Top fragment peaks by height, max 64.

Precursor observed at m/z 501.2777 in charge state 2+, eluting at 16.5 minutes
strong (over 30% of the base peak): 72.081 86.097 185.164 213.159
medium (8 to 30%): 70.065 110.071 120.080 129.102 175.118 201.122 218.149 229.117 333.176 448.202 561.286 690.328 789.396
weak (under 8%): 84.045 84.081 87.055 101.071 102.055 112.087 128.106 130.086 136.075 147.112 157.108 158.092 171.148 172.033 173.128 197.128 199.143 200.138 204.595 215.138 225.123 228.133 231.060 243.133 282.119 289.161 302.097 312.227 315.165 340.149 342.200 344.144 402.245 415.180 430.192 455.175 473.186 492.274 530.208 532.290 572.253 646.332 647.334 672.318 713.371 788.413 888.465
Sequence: LVVEIDN[+0.9840]AK, 0.99
Mods: deamidation on N7
Theoretical neutral mass: 1000.5441 Da
Mass error: -3.2 ppm
Backbone bonds with an ion: 8 of 8
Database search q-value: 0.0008
Annotation: [(72.081, "V immonium"), (84.045, "E-H2O immonium"), (84.081, "K-NH3 immonium"), (86.097, "L/I immonium"), (102.055, "E immonium"), (129.102, "y1-H2O"), (130.086, "y1-NH3"), (147.112, "y1"), (171.148, "VV-CO internal"), (185.164, "a2"), (199.143, "VV internal"), (200.138, "y2-H2O"), (201.122, "y2-NH3"), (213.159, "b2"), (215.138, "EI-CO internal"), (218.149, "y2"), (225.123, "EI-H2O internal"), (229.117, "VE internal"), (231.060, "DN[+0.9840] internal"), (243.133, "EI internal"), (302.097, "DN[+0.9840]A internal"), (312.227, "b3"), (315.165, "y3-H2O"), (333.176, "y3"), (342.200, "VEI internal"), (344.144, "IDN[+0.9840] internal"), (415.180, "IDN[+0.9840]A internal"), (430.192, "y4-H2O"), (448.202, "y4"), (473.186, "EIDN[+0.9840] internal"), (492.274, "precursor-H2O^2"), (561.286, "y5"), (672.318, "y6-H2O"), (690.328, "y6"), (789.396, "y7"), (888.465, "y8")]

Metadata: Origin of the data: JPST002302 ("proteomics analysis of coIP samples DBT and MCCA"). Derived from Mus musculus. Sample conditions: genotype: wild type; treatment: anti-MCCA antibody pull-down. For digestion, trypsin was used. Recorded with HCD fragmentation (instrument: Q Exactive).